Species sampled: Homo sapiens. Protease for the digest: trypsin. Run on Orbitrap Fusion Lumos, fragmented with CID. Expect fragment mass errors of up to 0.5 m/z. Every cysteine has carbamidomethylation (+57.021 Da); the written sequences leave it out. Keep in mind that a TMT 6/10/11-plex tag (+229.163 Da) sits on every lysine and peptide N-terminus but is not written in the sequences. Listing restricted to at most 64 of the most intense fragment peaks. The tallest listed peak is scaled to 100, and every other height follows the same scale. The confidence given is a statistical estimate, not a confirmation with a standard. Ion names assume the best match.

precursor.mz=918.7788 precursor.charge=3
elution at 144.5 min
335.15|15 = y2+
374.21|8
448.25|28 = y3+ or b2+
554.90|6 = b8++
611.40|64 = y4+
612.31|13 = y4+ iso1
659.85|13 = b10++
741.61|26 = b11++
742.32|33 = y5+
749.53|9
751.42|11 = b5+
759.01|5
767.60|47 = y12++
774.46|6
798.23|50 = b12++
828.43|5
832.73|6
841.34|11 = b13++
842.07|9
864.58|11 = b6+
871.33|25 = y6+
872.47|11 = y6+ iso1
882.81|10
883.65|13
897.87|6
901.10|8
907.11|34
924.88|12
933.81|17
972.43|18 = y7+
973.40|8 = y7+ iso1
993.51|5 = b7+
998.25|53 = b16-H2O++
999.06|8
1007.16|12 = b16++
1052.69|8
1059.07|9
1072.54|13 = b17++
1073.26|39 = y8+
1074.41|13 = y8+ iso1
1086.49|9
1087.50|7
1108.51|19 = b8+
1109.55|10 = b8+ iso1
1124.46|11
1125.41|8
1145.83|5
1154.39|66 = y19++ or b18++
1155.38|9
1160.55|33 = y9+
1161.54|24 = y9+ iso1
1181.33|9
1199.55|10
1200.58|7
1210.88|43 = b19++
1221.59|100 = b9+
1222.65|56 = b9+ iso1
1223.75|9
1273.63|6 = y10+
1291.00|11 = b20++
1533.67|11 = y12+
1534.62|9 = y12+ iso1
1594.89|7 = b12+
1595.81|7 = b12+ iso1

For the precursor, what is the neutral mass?
2753.315 Da = 3 × (m/z − 1.00728).

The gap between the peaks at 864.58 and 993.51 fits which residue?
The peaks are 128.93 apart, matching glutamate (E) with residue mass 129.04.

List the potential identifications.
AFSSEIEDLPYLSTTEMYLCR (99%)

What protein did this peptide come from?
Male-specific lethal 1 homolog (MSL1, Q68DK7), residues 415 to 435.

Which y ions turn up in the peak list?
y2, y4, y5, y6, y7, y8, y9, y10 and y12.

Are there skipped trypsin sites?
No missed cleavages.